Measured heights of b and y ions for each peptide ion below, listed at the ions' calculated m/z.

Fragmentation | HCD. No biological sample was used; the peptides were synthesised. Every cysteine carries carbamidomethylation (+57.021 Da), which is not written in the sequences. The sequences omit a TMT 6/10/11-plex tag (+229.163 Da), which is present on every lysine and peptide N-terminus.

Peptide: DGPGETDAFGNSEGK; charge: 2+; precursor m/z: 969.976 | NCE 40
345.1971	100	b1+
376.2757	23	y1+
402.2186	39	b2+
433.2972	62	y2+
499.2714	9	b3+
556.2928	19	b4+
562.3398	16	y3+
649.3718	23	y4+
685.3354	32	b5+
763.4147	10	y5+
769.3702	1	y13++
786.3831	8	b6+
820.4362	29	y6+
901.4100	70	b7+
967.5046	15	y7+
972.4471	17	b8+
1038.5417	21	y8+
1119.5156	6	b9+
1153.5687	4	y9+
1176.5371	3	b10+
1254.6163	5	y10+
1290.5800	5	b11+
1377.6121	1	b12+
1440.6804	2	y12+
1537.7332	1	y13+
1594.7546	2	y14+

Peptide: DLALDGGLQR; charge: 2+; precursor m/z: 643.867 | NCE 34
175.1190	29	y1+
303.1775	2	y2+
345.1971	33	b1+
458.2812	15	b2+
473.2831	1	y4+
529.3184	21	b3+
530.3045	100	y5+
642.4024	12	b4+
645.3315	6	y6+
757.4293	47	b5+
758.4155	18	y7+
814.4508	3	b6+
829.4526	8	y8+
871.4723	16	b7+
942.5367	12	y9+
984.5563	7	b8+
1112.6149	4	b9+

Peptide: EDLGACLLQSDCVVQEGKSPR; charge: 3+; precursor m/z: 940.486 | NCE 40
175.1190	14	y1+
272.1717	19	y2+
359.2128	34	b1+
387.2452	13	y5++
451.7665	2	y6++
474.2397	100	b2+
515.7958	4	y7++
565.3300	6	y8++
587.3238	28	b3+
614.8642	3	y9++
644.3453	54	b4+
694.8795	17	y10++
715.3824	68	b5+
752.3930	2	y11++
773.4831	27	y5+
795.9090	3	y12++
859.9383	2	y13++
875.4130	78	b6+
902.5257	11	y6+
916.4803	2	y14++
988.4971	43	b7+
1030.5842	17	y7+
1101.5812	18	b8+
1129.6527	18	y8+
1228.7211	6	y9+
1229.6398	6	b9+
1316.6718	2	b10+
1388.7517	10	y10+
1431.6987	3	b11+
1503.7787	4	y11+
1590.8107	8	y12+
1718.8693	3	y13+
1831.9534	2	y14+

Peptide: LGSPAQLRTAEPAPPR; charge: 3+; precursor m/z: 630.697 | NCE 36
175.1190	17	y1+
269.1608	4	y5++
272.1717	4	y2+
343.2543	15	b1+
369.2245	21	y3+
400.2757	6	b2+
440.2616	2	y4+
487.3078	21	b3+
526.8243	12	b8++
537.3143	92	y5+
554.3171	2	y10++
577.3481	4	b9++
612.8668	6	b10++
655.3976	23	b5+
666.3569	6	y6+
677.3880	100	b11++
702.3913	10	y13++
725.9144	17	b12++
737.3940	17	y7+
745.9073	4	y14++
761.4330	94	b13++
774.4181	35	y15++
783.4562	23	b6+
809.9594	6	b14++
838.4418	27	y8+
858.4857	12	b15++
896.5403	6	b7+

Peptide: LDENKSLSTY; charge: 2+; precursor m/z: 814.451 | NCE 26
283.1288	4	y2+
343.2543	25	b1+
458.2812	64	b2+
464.2711	9	y6++
529.8160	22	b5++
573.3320	40	b6++
587.3238	23	b3+
629.8740	100	b7++
673.3900	87	b8++
701.3668	11	b4+
723.9139	99	b9++
927.5349	11	y6+
1041.5778	21	y7+
1058.6246	8	b5+
1145.6566	5	b6+
1170.6204	48	y8+
1285.6473	33	y9+

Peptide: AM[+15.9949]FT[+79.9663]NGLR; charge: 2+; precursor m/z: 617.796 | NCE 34
175.1190	100	y1+
288.2030	12	y2+
301.2073	45	b1+
345.2245	55	y3+
448.2427	10	b2+
459.2674	80	y4+
595.3112	5	b3+
787.3499	4	y6+

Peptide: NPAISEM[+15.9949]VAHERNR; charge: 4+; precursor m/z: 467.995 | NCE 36
175.1190	5	y1+
289.1619	2	y2+
344.2131	100	b1+
356.1859	3	y5++
391.7044	7	y6++
441.2386	8	y7++
445.2630	3	y3+
512.3030	54	b3+
514.7563	7	y8++
574.3056	1	y4+
579.2776	5	y9++
622.7936	20	y10++
625.3871	7	b4+
648.3344	6	b10++
679.3357	8	y11++
711.3645	1	y5+
712.4191	1	b5+
782.4016	1	y6+

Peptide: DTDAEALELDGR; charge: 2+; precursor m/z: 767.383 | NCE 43
175.1190	15	y1+
232.1404	100	y2+
345.1971	19	b1+
347.1674	5	y3+
446.2448	4	b2+
460.2514	8	y4+
561.2718	35	b3+
589.2940	2	y5+
632.3089	16	b4+
702.3781	1	y6+
761.3515	31	b5+
773.4152	6	y7+
832.3886	22	b6+
945.4727	5	b7+
973.4949	10	y9+
1074.5153	2	b8+
1189.5696	3	y11+

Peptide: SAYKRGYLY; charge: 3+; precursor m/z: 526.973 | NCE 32
182.0812	90	y1+
295.1652	40	y2+
317.2022	15	b1+
388.2393	40	b2+
454.7839	100	b4++
514.8082	15	y6++
532.8345	20	b5++
551.3027	20	b3+
596.3398	20	y7++
631.8584	70	y8++
642.8769	20	b7++
671.3511	5	y5+
699.4189	25	b8++

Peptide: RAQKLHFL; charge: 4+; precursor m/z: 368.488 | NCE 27
132.1019	3	y1+
279.1703	6	y2+
314.8798	3	b4+++
352.5745	11	b5+++
398.2608	100	b6+++
447.2836	12	b7+++
471.8161	1	b4++
528.3581	6	b5++
596.8876	3	b6++